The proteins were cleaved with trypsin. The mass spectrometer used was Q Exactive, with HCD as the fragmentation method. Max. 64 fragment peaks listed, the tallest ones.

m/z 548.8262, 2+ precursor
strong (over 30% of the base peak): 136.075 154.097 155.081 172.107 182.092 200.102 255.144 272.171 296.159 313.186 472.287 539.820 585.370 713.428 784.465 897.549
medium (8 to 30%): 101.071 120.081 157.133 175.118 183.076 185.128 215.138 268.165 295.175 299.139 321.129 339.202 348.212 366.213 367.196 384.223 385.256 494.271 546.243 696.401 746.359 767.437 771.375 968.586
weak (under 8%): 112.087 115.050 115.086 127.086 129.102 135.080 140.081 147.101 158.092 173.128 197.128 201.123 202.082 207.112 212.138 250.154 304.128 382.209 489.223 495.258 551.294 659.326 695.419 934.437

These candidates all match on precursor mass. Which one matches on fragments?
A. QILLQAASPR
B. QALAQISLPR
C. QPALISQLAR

Chosen: B (QALAQISLPR). In terms of matched b and y ions, the counts are 3 for A, 12 for B and 2 for C.

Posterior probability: 99%
Marked peaks: [(175.118, "y1"), (272.171, "y2"), (385.256, "y3"), (472.287, "y4"), (585.370, "y5"), (713.428, "y6"), (784.465, "y7"), (897.549, "y8"), (968.586, "y9"), (200.102, "b2"), (313.186, "b3"), (384.223, "b4"), (158.092, "y1-NH3"), (255.144, "y2-NH3"), (695.419, "y6-H2O"), (696.401, "y6-NH3"), (348.212, "y6-H2O(2+)"), (767.437, "y7-NH3"), (182.092, "b2-H2O"), (183.076, "b2-NH3"), (295.175, "b3-H2O"), (296.159, "b3-NH3"), (366.213, "b4-H2O"), (367.196, "b4-NH3"), (494.271, "b5-H2O"), (495.258, "b5-NH3"), (101.071, "a1"), (172.107, "a2"), (539.820, "p-H2O(2+)"), (157.133, "internal AL-CO"), (173.128, "internal IS-CO"), (185.128, "internal AL"), (201.123, "internal IS"), (112.087, "R-NH3 immonium")]